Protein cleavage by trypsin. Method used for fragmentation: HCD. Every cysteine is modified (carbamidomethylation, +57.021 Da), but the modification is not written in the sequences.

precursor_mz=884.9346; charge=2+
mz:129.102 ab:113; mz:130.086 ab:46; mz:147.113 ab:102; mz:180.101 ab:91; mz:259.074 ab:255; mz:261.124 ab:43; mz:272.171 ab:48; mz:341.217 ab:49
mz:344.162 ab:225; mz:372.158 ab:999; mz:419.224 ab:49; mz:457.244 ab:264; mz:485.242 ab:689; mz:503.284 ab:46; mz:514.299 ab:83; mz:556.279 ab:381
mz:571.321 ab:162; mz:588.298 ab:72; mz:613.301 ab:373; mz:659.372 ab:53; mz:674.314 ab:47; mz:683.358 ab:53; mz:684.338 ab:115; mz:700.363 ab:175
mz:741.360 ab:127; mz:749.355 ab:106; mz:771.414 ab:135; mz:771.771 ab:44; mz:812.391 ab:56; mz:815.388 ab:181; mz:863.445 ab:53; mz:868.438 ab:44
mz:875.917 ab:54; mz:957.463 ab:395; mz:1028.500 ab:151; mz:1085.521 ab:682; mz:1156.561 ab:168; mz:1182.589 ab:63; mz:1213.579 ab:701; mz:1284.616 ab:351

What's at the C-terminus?
Lysine [K].

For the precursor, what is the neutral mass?
1767.855 Da, where the mass equals 2 times (m/z − 1.00728).

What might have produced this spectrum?
[-17.0265]-QM[+15.9949]LLAGAGAAADEGGPNVK (prob. 0.99)

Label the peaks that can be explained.
y1-H2O 129.102
y1-NH3 130.086
y1 147.113
b2 259.074
internal-M[+15.9949]L 261.124
a3 344.162
b3 372.158
a4 457.244
b4 485.242
y5 514.299
b5 556.279
y6 571.321
b6 613.301
b7 684.338
y7 700.363
b8 741.360
b9 812.391
y8 815.388
parent-H2O++ 875.917
y10 957.463
y11 1028.500
y12 1085.521
y13 1156.561
y14 1213.579
y15 1284.616

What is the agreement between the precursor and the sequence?
Since the calculated m/z is 884.9304, the error works out to +4.8 ppm.

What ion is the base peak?
m/z 372.158 is labelled b3, which refers to the first 3 residues (QML), charge 1+.

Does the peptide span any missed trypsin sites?
No missed sites.